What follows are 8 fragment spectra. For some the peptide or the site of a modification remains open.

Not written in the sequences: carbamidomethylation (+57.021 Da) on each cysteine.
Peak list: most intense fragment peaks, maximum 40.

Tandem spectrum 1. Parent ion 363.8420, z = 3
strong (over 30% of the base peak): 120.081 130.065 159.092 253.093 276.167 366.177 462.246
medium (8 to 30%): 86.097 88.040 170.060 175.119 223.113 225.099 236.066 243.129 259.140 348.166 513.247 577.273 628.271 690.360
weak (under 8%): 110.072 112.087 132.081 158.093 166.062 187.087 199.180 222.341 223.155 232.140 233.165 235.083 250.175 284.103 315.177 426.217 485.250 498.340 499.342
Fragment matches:
y1 +R: 175.119
y2 +T: 276.167
y3 +W: 462.246
y4 +D: 577.273
b2 +DH: 253.093
b3 +L: 366.177
b4 +F: 513.247
b5 +D: 628.271
y1-NH3: 158.093
y2-NH3: 259.140
y3-NH3²⁺: 223.113
b2-H2O: 235.083
b3-H2O: 348.166
a1: 88.040
a2: 225.099
a4: 485.250
L/I immonium: 86.097
H immonium: 110.072
R-NH3 immonium: 112.087
F immonium: 120.081
W immonium: 159.092
Interpretation: DHLFDWTR
Confidence in the match: very strong
Modified residues: none
Error: +0.2 ppm
Cleavages seen: 6 of 7
Organism: Sordaria macrospora
Observed mass: 1088.504 Da

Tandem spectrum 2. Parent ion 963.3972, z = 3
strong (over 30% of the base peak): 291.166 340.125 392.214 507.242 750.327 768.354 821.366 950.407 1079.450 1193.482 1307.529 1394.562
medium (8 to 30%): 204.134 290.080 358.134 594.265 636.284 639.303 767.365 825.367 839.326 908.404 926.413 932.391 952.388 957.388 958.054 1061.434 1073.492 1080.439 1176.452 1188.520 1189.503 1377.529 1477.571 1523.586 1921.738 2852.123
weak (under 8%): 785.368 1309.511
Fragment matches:
y2 +GK: 204.134
y3 +S: 291.166
y4 +T: 392.214
y5 +D: 507.242
y6 +E: 636.284
y7 +N: 750.327
y8 +A: 821.366
y9 +E: 950.407
y10 +E: 1079.450
y11 +N: 1193.482
y12 +N: 1307.529
y13 +S: 1394.562
y14 +E: 1523.586
b4: 358.134
b8: 785.368
y9-H2O: 932.391
y10-H2O: 1061.434
y11-NH3: 1176.452
y13-NH3: 1377.529
b4-H2O: 340.125
b7-NH3: 639.303
b8-H2O: 767.365
b8-NH3: 768.354
b9-NH3: 825.367
b10-NH3: 926.413
b11-NH3: 1073.492
b12-NH3: 1188.520
b12-H2O²⁺: 594.265
b14-NH3: 1477.571
b18-NH3: 1921.738
prec-H2O³⁺: 957.388
internal-CE: 290.080
Interpretation: QGGN[+0.9840]GKIEGTFDCESNNEEANEDTSGK
Confidence in the match: very strong
Modified residues: deamidation on N4
Error: +0.4 ppm
Cleavages seen: 15 of 26
Organism: Sordaria macrospora
Observed mass: 2887.170 Da

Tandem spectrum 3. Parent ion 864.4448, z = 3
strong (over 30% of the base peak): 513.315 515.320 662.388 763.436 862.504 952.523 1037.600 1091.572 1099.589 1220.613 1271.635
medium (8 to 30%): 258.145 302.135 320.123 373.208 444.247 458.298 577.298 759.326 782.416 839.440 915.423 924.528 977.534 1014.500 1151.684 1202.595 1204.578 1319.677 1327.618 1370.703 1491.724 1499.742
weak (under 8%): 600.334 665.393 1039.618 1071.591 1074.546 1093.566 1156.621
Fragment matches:
y4: 458.298
y5 +G: 515.320
y6 +F: 662.388
y7 +T: 763.436
y8 +V: 862.504
y9 +D: 977.534
y10 +N: 1091.572
y11 +E: 1220.613
y12 +V: 1319.677
y14 +GD: 1491.724
b3 +TGV: 258.145
b5 +VR: 513.315
b8 +PGN[+0.9840]: 782.416
b9 +G: 839.440
b10 +I: 952.523
b11 +F: 1099.589
b12 +G: 1156.621
b13 +D: 1271.635
b14 +V: 1370.703
b15 +E: 1499.742
y10-NH3: 1074.546
y11-H2O: 1202.595
a10: 924.528
a11: 1071.591
internal-FGD: 320.123
Interpretation: TGVVRPGN[+0.9840]GIFGDVENDVTFGPTLK via the M+1 peak
Confidence in the match: strong
Modified residues: deamidation on N8
Cleavages seen: 16 of 24
Organism: Sordaria macrospora
Observed mass: 2590.313 Da (M+1 peak)

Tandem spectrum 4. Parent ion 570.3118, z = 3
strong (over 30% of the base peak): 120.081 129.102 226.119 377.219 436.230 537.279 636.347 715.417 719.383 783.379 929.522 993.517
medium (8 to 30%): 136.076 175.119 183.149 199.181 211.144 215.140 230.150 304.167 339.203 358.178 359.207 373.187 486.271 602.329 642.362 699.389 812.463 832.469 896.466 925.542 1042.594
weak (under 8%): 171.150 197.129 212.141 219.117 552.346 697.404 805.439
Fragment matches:
y1 +R: 175.119
y4 +GGF: 436.230
y5 +T: 537.279
y6 +V: 636.347
y7 +M[+15.9949]: 783.379
y8 +L: 896.466
y9 +P: 993.517
b2 +TK: 230.150
b3 +F: 377.219
b5 +PQ: 602.329
b6 +L: 715.417
b7 +P: 812.463
b8 +L: 925.542
y7-CH4SO: 719.383
y8-CH4SO: 832.469
y9-CH4SO: 929.522
b2-H2O: 212.141
b3-H2O: 359.207
b6-H2O: 697.404
internal-LP-CO: 183.149
internal-LP: 211.144
internal-PQ: 226.119
internal-PQL: 339.203
internal-PLM[+15.9949]: 358.178
internal-FPQ: 373.187
internal-FPQL: 486.271
F immonium: 120.081
Interpretation: TKFPQLPLM[+15.9949]VTGGFR via the M+1 peak
Confidence in the match: very strong
Modified residues: oxidation on M9
Cleavages seen: 10 of 14
Organism: Sordaria macrospora
Observed mass: 1707.914 Da (M+1 peak)

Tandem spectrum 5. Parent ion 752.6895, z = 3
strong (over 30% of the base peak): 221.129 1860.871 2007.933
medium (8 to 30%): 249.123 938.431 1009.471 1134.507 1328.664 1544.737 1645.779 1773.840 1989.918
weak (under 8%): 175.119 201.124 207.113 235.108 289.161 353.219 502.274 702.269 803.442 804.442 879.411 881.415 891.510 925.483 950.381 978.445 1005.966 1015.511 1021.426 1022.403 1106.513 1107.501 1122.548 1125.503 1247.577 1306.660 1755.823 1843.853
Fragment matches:
y1 +R: 175.119
y3 +GG: 289.161
y5 +NV: 502.274
y8 +ESY: 881.415
y9 +G: 938.431
y10 +A: 1009.471
y11 +L: 1122.548
y13 +AL: 1306.660
y15 +TD[+21.9819]: 1544.737
y16 +T: 1645.779
y17 +Q: 1773.840
y18 +S: 1860.871
y19 +F: 2007.933
b2 +TF: 249.123
b8: 950.381
b9 +A: 1021.426
b10 +L: 1134.507
b11 +L: 1247.577
y17-H2O: 1755.823
y18-NH3: 1843.853
y19-H2O: 1989.918
a2: 221.129
a10: 1106.513
internal-FS-CO: 207.113
internal-FS: 235.108
Interpretation: TFFSQTTDALLAGESYNVGGR plus a sodium ion in place of a proton (+21.982 Da), site not determined
Confidence in the match: strong
Organism: Sordaria macrospora
Observed mass: 2255.047 Da

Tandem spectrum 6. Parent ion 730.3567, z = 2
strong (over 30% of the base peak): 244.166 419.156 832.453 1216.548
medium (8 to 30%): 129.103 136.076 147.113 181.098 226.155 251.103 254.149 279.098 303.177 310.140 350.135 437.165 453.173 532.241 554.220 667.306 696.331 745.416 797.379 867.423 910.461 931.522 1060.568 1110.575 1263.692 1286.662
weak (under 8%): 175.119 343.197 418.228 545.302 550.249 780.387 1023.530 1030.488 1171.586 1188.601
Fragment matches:
y1 +K: 147.113
y2 +P: 244.166
y6: 696.331
y7 +T: 797.379
y8 +I: 910.461
y10 +SI: 1110.575
b2 +[+27.9949]-SY: 279.098
b3 +A: 350.135
b4 +S: 437.165
b5 +I: 550.249
b9: 1030.488
b11 +AD: 1216.548
y1-H2O: 129.103
y2-H2O: 226.155
b4-H2O: 419.156
b5-H2O: 532.241
a2: 251.103
internal-HEAD: 453.173
Y immonium: 136.076
Interpretation: [+27.9949]-SYASIITHEADPK
Confidence in the match: moderate
Other possibilities: S[+27.9949]YASIITHEADPK (very weak)
Organism: Sordaria macrospora
Observed mass: 1458.699 Da

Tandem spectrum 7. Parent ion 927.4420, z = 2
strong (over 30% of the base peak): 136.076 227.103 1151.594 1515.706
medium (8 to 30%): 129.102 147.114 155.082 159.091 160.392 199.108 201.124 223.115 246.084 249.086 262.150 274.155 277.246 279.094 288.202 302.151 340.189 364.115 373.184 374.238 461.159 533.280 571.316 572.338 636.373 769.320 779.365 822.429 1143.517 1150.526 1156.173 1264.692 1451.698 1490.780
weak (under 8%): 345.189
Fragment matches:
y1 +K: 147.114
y3 +LN: 374.238
y5 +YV: 636.373
y7 +AD: 822.429
y10 +TDI: 1151.594
y11 +I: 1264.692
y13 +PE: 1490.780
b2 +[+27.9949]-GY: 249.086
b3 +D: 364.115
b4 +P: 461.159
y1-H2O: 129.102
internal-PEI: 340.189
Y immonium: 136.076
Interpretation: [+27.9949]-GYDPEITDIADYVLNK
Confidence in the match: strong
Modified residues: formylation on the N-terminus
Error: -2.0 ppm
Cleavages seen: 9 of 15
Organism: Sordaria macrospora
Observed mass: 1852.869 Da

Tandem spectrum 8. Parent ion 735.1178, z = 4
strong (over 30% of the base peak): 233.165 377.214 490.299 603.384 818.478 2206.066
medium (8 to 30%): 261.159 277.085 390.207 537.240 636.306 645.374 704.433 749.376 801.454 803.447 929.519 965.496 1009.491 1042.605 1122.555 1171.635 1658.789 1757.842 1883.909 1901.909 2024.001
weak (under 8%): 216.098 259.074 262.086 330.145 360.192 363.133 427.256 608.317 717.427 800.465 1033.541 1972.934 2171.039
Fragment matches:
y3 +TTR: 377.214
y4 +I: 490.299
y5 +I: 603.384
y6 +T: 704.433
y7 +N: 818.478
b2 +FL: 261.159
b3 +E: 390.207
b4 +M[+15.9949]: 537.240
b5 +V: 636.306
y3-NH3: 360.192
y7-H2O: 800.465
y7-NH3: 801.454
y21-H2O: 2171.039
a2: 233.165
a5: 608.317
internal-NT: 216.098
internal-EM[+15.9949]-H2O: 259.074
internal-EM[+15.9949]: 277.085
Interpretation: FLEM[+15.9949]VLM[+31.9898]LTADHGPAVSGAMNTIITTR
Confidence in the match: very weak
Observed mass: 2936.442 Da

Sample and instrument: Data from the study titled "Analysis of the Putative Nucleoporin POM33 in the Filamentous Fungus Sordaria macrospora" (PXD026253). Taxon: Sordaria macrospora. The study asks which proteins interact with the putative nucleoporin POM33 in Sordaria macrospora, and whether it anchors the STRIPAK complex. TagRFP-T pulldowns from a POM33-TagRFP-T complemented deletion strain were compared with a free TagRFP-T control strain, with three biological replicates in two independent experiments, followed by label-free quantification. Protease: trypsin. Data acquired on Q Exactive HF. The software merged each recognised isotope cluster into one peak at charge 1.